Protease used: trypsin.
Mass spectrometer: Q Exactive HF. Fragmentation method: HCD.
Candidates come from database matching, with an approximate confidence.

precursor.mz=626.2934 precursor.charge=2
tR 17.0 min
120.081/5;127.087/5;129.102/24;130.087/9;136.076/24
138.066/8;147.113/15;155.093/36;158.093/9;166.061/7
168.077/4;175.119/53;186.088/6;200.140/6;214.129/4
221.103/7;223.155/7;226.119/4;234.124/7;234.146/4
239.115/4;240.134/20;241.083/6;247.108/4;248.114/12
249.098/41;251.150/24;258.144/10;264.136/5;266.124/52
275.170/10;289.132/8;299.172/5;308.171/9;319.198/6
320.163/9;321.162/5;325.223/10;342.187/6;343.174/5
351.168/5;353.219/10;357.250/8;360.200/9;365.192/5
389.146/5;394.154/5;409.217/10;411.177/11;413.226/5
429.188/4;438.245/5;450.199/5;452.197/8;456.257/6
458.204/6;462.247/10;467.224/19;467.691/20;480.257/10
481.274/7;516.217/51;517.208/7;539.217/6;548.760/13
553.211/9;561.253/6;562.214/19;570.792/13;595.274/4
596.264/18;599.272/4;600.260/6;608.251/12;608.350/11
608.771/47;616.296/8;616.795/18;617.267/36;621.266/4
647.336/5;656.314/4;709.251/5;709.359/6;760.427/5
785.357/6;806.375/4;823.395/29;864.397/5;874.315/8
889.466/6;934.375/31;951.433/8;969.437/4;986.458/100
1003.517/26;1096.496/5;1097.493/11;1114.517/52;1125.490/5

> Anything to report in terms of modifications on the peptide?
None.

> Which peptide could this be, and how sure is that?
HQYNIEYER [99%]

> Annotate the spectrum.
136.076 = Y immonium, 158.093 = y1-17, 175.119 = y1, 248.114 = b2-18, 249.098 = b2-17, 266.124 = b2, 411.177 = b3-18, 429.188 = b3, 450.199 = y3-17, 467.224 = y3, 548.760 = y8-18^2, 596.264 = y4, 656.314 = b5, 785.357 = b6, 806.375 = y6-17, 823.395 = y6, 969.437 = y7-17, 986.458 = y7, 1096.496 = y8-18, 1097.493 = y8-17, 1114.517 = y8

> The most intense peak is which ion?
The peak at m/z 986.458 comes from y7, that is, the last 7 residues (YNIEYER), charge 1+.

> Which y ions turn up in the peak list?
y1, y3, y4, y6, y7 and y8.